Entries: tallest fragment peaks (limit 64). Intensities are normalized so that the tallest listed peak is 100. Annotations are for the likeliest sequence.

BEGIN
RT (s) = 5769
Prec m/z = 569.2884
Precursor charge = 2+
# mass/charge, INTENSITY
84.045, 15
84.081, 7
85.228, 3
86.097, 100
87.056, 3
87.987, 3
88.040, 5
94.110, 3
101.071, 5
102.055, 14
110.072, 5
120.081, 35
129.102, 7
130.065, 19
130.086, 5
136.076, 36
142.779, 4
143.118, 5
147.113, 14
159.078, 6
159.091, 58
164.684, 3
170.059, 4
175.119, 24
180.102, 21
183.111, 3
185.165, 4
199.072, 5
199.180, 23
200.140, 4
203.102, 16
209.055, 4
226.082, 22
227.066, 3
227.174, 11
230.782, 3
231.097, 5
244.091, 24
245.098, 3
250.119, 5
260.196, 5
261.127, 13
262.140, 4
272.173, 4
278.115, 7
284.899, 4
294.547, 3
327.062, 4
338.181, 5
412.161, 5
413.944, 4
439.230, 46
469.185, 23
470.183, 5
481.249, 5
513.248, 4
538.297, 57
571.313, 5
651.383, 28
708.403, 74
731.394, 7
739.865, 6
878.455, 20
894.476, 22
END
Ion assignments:
m/z 175.119: y1+
m/z 338.181: y2+
m/z 439.230: y3+
m/z 538.297: y4+
m/z 651.383: y5+
m/z 708.403: y6+
m/z 894.476: y7+
m/z 244.091: b2+
m/z 226.082: b2-H2O+
m/z 227.066: b2-NH3+
m/z 412.161: b3-H2O+
m/z 469.185: b4-H2O+
m/z 102.055: a1+
m/z 84.045: immonium E-H2O
m/z 86.097: immonium L/I
m/z 87.056: immonium N
m/z 136.076: immonium Y
m/z 159.091: immonium W
Rank 1: ENWGLVTYR, 0.99
Modified residues: none
Molecular formula: C52H76N14O15
Calculated monoisotopic mass: 1136.5615 Da
Intensity explained: 62%
Measured neutral mass: 1136.562 Da
Order not shown by the fragments: E1-N2

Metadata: Sample origin: Homo sapiens. Experimental condition: strain: OVCAR433; material: exosomes from cell culture; health: epithelial ovarian cancer; method: Q Exactive LC-MS/MS. Ion dissociation was performed by HCD.